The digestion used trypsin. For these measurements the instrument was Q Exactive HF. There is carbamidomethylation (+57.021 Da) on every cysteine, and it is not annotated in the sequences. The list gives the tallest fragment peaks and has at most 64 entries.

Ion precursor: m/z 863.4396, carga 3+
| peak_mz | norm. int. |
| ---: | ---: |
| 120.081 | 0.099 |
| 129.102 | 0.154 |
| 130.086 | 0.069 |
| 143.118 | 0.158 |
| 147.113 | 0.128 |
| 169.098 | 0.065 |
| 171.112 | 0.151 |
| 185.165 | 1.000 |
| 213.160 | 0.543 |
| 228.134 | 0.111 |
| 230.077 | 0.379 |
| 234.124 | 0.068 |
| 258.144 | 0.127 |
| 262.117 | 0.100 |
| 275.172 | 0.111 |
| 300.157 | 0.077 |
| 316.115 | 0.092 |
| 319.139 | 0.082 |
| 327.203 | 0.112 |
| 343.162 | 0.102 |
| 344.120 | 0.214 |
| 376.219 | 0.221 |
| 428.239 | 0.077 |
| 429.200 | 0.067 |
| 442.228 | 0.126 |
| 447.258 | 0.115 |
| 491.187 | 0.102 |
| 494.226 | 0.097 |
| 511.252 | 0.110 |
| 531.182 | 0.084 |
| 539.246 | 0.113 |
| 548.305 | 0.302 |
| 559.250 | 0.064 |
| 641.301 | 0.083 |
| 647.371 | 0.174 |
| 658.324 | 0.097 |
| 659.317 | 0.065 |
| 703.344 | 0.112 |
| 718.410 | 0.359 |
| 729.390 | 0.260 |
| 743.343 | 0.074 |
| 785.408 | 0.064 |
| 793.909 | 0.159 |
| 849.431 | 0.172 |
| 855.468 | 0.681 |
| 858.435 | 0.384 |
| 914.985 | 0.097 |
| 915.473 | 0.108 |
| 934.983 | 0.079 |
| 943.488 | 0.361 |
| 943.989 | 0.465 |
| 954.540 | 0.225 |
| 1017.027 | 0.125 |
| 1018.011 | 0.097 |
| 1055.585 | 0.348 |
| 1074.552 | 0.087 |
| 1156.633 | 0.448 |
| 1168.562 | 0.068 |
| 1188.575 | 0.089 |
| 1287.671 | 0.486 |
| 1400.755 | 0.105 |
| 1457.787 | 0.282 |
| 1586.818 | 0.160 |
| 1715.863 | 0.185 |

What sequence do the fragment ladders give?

With m/z 863.4396 and charge 3+, the precursor has a neutral mass of 2587.297 Da.

y series read C-terminus first; origin at water plus a proton (19.018):
y1 147.113: +128.095 = K
y2 275.172: +128.059 = Q
y3 376.219: +101.047 = T
y4 447.258: +71.039 = A
y5 548.305: +101.047 = T
y6 647.371: +99.066 = V
y7 718.410: +71.039 = A
y8 855.468: +137.058 = H
y9 954.540: +99.072 = V
y10 1055.585: +101.045 = T
y11 1156.633: +101.048 = T
y12 1287.671: +131.038 = M
y13 1400.755: +113.084 = L/I
y14 1457.787: +57.032 = G
y15 1586.818: +129.031 = E
y16 1715.863: +129.045 = E
Beyond the last y ion, up to the whole peptide (MH+): 872.44 = residues not identified by this step

b series (read from the N-terminus; start 1.007, a proton):
b2 213.160: +212.153 = perhaps L/I + V (order unknown)
b3 327.203: +114.043 = N
b4 442.228: +115.025 = D
b6 703.344: +261.116 = perhaps F + N (order unknown)

From b 703.344, y 1715.863 and the neutral mass: 170.10 = perhaps A + V, or G + L/I (order unknown)

What the steps support is <gap 212.153>ND<gap 261.116><gap 170.10>EEGLMTTVHAVTATQK; they leave the rest open. Leu and Ile weigh the same, so both are written L.

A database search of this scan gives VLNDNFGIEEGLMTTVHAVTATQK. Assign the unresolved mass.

The gap of 212.153 is VL, calculated 212.152.
The gap of 261.116 is NF, calculated 261.111.
The gap of 170.10 is GI, calculated 170.106.
The peptide's calculated mass is 2587.295 Da.

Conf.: near certain
Ion assignments:
y1+ 147.113
y2+ 275.172
y3+ 376.219
y4+ 447.258
y5+ 548.305
y6+ 647.371
y7+ 718.410
y8+ 855.468
y8++ 428.239
y9+ 954.540
y10+ 1055.585
y11+ 1156.633
y12+ 1287.671
y13+ 1400.755
y14+ 1457.787
y14++ 729.390
y15+ 1586.818
y15++ 793.909
y16+ 1715.863
y16++ 858.435
y17++ 914.985
y18++ 943.488
y19++ 1017.027
b2+ 213.160
b3+ 327.203
b4+ 442.228
b6+ 703.344
y1-H2O+ 129.102
y1-NH3+ 130.086
y2-NH3+ 258.144
y15-NH3++ 785.408
y16-H2O++ 849.431
y18-NH3++ 934.983
b5-NH3+ 539.246
b7-NH3+ 743.343
a2+ 185.165
internal GI-CO 143.118
internal GI 171.112
internal LN 228.134
internal ND 230.077
internal NF-CO 234.124
internal NF 262.117
internal GIE 300.157
internal EEG 316.115
internal NFG 319.139
internal LND 343.162
internal NDN 344.120
internal GIEE 429.200
internal NDNF 491.187
imm. F 120.081
y18++ isotope 943.989